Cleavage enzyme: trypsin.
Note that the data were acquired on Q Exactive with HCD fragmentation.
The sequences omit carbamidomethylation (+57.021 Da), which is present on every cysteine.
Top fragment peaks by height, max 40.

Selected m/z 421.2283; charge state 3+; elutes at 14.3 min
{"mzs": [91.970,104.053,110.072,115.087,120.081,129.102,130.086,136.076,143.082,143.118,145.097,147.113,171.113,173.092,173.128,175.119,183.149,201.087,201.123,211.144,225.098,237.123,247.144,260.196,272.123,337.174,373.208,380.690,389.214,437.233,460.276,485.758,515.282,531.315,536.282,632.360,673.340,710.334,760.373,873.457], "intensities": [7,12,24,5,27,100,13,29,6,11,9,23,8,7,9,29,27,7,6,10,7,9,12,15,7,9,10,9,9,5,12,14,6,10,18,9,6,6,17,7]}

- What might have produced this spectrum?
  KYPLSHFVDR
Assignment confidence: confident, 99%

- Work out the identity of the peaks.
  110.072 immonium H
120.081 immonium F
136.076 immonium Y
175.119 y1+
337.174 y5++
380.690 y6++
389.214 b3+
437.233 b7++
485.758 y8++
536.282 y4+
673.340 y5+
760.373 y6+
873.457 b7+

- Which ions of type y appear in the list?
  y1, y4, y5, y6 and y8.

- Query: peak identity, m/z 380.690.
  You are looking at y6++ at m/z 380.690, which corresponds to the last 6 residues (SHFVDR), charge 2+.